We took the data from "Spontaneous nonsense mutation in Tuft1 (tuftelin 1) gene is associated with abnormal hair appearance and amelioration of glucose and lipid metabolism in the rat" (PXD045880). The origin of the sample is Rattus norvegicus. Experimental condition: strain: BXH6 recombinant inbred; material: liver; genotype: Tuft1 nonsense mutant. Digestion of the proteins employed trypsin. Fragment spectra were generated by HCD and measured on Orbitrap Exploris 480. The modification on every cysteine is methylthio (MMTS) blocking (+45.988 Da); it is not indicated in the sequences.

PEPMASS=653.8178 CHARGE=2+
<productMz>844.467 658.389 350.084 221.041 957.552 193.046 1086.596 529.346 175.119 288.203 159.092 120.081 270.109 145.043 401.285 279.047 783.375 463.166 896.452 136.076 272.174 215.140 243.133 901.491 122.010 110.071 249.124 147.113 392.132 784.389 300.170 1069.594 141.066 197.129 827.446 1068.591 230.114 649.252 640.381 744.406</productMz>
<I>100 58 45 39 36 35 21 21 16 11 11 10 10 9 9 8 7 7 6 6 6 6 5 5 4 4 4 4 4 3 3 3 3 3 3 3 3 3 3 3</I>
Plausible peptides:
1. ACELWEQILR | 0.99
Molecular formula: C57H91N15O16S2
Theoretical neutral mass: 1305.6210 Da
Explained intensity: 84%
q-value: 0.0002
Source protein: Tetratricopeptide repeat protein 38 (Ttc38, D4ACL2)
Species: Rattus norvegicus
Observed mass: 1305.621 Da
Peak annotations: y1 at 175.12 | y2 at 288.20 | y3 at 401.29 | y4 at 529.35 | y5 at 658.39 | y6 at 844.47 | y7 at 957.55 | y8 at 1086.60 | b2 at 221.04 | b3 at 350.08 | b4 at 463.17 | b5 at 649.25 | y5-H2O at 640.38 | y6-NH3 at 827.45 | y8-H2O at 1068.59 | a2 at 193.05 | internal-EL-CO at 215.14 | internal-EL at 243.13 | internal-LW-CO at 272.17 | internal-CE at 279.05 | internal-LW at 300.17 | internal-CEL at 392.13 | imm. W at 159.09 | y8-H2O M+1 at 1069.59